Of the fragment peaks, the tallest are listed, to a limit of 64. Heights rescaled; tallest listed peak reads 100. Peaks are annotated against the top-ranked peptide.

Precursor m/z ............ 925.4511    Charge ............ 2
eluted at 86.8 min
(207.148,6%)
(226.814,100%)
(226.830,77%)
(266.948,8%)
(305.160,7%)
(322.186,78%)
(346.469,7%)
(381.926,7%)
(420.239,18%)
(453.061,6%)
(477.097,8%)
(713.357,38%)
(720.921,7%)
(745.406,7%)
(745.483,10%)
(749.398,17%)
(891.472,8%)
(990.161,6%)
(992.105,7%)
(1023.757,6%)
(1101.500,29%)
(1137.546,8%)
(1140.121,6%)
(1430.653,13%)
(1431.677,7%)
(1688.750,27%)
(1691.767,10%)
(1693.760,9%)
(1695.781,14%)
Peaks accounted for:
322.186 → y2 +FR
713.357 → y5 +YLD
1101.500 → y9
1430.653 → y12 +TLD
420.239 → b1 +[+304.2071]-D
749.398 → b4 +TLD
891.472 → b6 +AA
1137.546 → b8 +MD
305.160 → y2-NH3
Leading candidate: [+304.2071]-DTLDAAMDYLDFR
Certainty: fairly confident, 90%
Source protein: Uncharacterized protein (Bd0895, Q6MPG0) | Protein's organism: Bdellovibrio bacteriovorus | Neutral mass: 1848.888 Da

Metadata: The material is from Bdellovibrio bacteriovorus HD100. The sample: strain: HD100 and K-12 MG1655; material: cell pellet; genotype: wild type; medium: Ca/HEPES buffer. Protein cleavage by trypsin. Tandem mass spectra were obtained on Orbitrap Fusion Lumos.